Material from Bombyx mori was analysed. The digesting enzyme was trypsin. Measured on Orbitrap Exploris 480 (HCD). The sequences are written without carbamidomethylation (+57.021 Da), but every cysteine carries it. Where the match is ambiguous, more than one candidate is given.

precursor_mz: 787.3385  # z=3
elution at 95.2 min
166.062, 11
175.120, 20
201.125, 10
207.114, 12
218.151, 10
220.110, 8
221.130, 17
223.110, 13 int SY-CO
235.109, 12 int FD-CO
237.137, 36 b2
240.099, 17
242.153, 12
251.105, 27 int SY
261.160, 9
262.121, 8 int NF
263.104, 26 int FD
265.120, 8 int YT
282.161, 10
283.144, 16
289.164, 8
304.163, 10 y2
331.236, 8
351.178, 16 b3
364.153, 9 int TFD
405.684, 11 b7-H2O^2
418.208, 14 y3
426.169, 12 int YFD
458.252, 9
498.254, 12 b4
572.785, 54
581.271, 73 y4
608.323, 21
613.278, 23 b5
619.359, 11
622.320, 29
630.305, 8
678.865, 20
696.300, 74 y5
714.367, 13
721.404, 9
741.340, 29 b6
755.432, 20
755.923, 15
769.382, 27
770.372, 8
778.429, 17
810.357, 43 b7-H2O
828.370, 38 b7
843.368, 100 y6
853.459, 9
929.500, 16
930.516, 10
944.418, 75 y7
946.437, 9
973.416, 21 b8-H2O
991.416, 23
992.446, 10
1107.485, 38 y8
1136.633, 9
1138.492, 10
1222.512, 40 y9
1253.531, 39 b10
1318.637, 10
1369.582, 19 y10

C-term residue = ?
E, that is, glutamate.

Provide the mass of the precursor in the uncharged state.
2358.994 Da; that is (m/z − 1.00728) times 3.

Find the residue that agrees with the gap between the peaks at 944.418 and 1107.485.
The match is tyrosine (Y): gap 163.067, residue mass 163.063.

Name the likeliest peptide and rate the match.
  VHNFDQSYFDYTFDYNRE (99%)

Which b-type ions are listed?
b2, b3, b4, b5, b6, b7 and b10.